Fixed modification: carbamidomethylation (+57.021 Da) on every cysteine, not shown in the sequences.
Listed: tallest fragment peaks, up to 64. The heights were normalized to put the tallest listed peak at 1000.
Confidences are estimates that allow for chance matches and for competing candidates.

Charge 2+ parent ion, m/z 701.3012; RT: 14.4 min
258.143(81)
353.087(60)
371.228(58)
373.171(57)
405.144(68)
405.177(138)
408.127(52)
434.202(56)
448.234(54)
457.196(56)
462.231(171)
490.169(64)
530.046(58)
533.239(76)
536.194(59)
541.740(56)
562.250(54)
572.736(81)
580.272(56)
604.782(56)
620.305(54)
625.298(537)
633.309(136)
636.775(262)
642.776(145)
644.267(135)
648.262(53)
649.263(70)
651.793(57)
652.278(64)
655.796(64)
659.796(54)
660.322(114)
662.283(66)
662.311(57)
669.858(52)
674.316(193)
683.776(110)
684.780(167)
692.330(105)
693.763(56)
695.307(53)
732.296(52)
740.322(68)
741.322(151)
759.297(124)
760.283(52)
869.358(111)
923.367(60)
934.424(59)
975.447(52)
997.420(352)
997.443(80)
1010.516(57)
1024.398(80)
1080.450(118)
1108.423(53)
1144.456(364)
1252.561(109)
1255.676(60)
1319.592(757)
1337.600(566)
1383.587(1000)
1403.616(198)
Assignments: 258.143 b2; 405.144 int M[+15.9949]QE; 405.177 b3; 462.231 y3; 533.239 b4; 536.194 int QEDY; 572.736 y8++; 604.782 y9-CH4SO++; 625.298 y4; 636.775 y9++; 644.267 b5-H2O; 662.283 b5; 740.322 y5; 759.297 b6-H2O; 760.283 b6-NH3; 869.358 y6; 997.420 y7; 1108.423 b8-H2O; 1144.456 y8
Potential peptides: {"EKM[+15.9949]QEDYWEK": 0.99}
Mods: oxidation on M3
Monoisotopic mass: 1400.5918 Da
Precursor mass error: -2.8 ppm
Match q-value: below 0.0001
Residues whose order the peaks leave open: W8-K10

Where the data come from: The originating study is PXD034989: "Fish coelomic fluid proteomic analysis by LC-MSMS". Digestion: trypsin. These spectra were measured on timsTOF Pro.